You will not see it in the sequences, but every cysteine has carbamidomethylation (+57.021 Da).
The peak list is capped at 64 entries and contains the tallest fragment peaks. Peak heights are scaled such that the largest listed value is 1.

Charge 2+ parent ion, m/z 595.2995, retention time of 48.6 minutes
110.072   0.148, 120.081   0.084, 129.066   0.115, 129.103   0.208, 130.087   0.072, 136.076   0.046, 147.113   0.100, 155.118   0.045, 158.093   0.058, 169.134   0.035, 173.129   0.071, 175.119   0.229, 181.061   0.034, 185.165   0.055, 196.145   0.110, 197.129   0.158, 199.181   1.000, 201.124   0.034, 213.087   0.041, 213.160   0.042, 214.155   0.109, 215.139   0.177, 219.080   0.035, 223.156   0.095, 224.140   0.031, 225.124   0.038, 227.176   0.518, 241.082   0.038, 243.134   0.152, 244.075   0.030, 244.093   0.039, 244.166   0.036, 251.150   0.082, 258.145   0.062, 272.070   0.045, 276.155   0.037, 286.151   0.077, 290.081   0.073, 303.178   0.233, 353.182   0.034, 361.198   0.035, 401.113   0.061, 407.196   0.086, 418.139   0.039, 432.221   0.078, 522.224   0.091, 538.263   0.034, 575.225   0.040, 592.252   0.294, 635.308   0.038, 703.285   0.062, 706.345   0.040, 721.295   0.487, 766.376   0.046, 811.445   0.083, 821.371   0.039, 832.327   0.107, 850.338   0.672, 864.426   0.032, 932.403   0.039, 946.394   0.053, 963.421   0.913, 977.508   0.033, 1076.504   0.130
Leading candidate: LLLEECEQR (confident, 99%)
Modified residues: only the fixed ones
Formula: C49H84N14O18S
Matched intensity: 67%
Bond coverage: 8 of 8
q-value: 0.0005
Protein match: Microtubule-actin cross-linking factor 1, isoforms 1/2/3/4 (Macf1, Q9QXZ0)
Order taken from the database: none
Matched peaks:
110.072   0.148 <unknown>, 120.081   0.084 <unknown>, 129.066   0.115 <unknown>, 129.103   0.208 <unknown>, 130.087   0.072 <unknown>, 136.076   0.046 <unknown>, 147.113   0.100 <unknown>, 155.118   0.045 <unknown>, 158.093   0.058 <y1-NH3>, 169.134   0.035 <unknown>, 173.129   0.071 <unknown>, 175.119   0.229 <y1>, 181.061   0.034 <unknown>, 185.165   0.055 <unknown>, 196.145   0.110 <unknown>, 197.129   0.158 <unknown>, 199.181   1.000 <a2>, 201.124   0.034 <unknown>, 213.087   0.041 <unknown>, 213.160   0.042 <unknown>, 214.155   0.109 <unknown>, 215.139   0.177 <LE-CO internal>, 219.080   0.035 <unknown>, 223.156   0.095 <unknown>, 224.140   0.031 <unknown>, 225.124   0.038 <LE-H2O internal>, 227.176   0.518 <b2>, 241.082   0.038 <unknown>, 243.134   0.152 <LE internal>, 244.075   0.030 <unknown>, 244.093   0.039 <unknown>, 244.166   0.036 <unknown>, 251.150   0.082 <unknown>, 258.145   0.062 <unknown>, 272.070   0.045 <EC-H2O internal>, 276.155   0.037 <unknown>, 286.151   0.077 <y2-NH3>, 290.081   0.073 <EC internal>, 303.178   0.233 <y2>, 353.182   0.034 <unknown>, 361.198   0.035 <unknown>, 401.113   0.061 <unknown>, 407.196   0.086 <unknown>, 418.139   0.039 <CEQ internal>, 432.221   0.078 <y3>, 522.224   0.091 <unknown>, 538.263   0.034 <unknown>, 575.225   0.040 <y4-NH3>, 592.252   0.294 <y4>, 635.308   0.038 <unknown>, 703.285   0.062 <y5-H2O>, 706.345   0.040 <unknown>, 721.295   0.487 <y5>, 766.376   0.046 <unknown>, 811.445   0.083 <unknown>, 821.371   0.039 <unknown>, 832.327   0.107 <y6-H2O>, 850.338   0.672 <y6>, 864.426   0.032 <unknown>, 932.403   0.039 <unknown>, 946.394   0.053 <y7-NH3>, 963.421   0.913 <y7>, 977.508   0.033 <unknown>, 1076.504   0.130 <y8>
Further peaks fit a co-eluting peptide: QIQDAIDMEK, 2+, precursor 595.79. Ions: 147.113 (y1) | 276.155 (y2) | 407.196 (y3) | 522.224 (y4) | 635.308 (y5) | 706.345 (y6) | 821.371 (y7)

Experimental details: The origin of the sample is Mus musculus. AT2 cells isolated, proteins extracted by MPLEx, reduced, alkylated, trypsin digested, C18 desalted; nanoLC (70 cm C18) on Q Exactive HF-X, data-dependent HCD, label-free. Sample conditions: strain: C57BL/6J; material: isolated lung alveolar type 2 cells; genotype: Sftpc I73T knock-in (I73T/CreERT). Protease for the digest: trypsin. The technique used to fragment the peptides was HCD.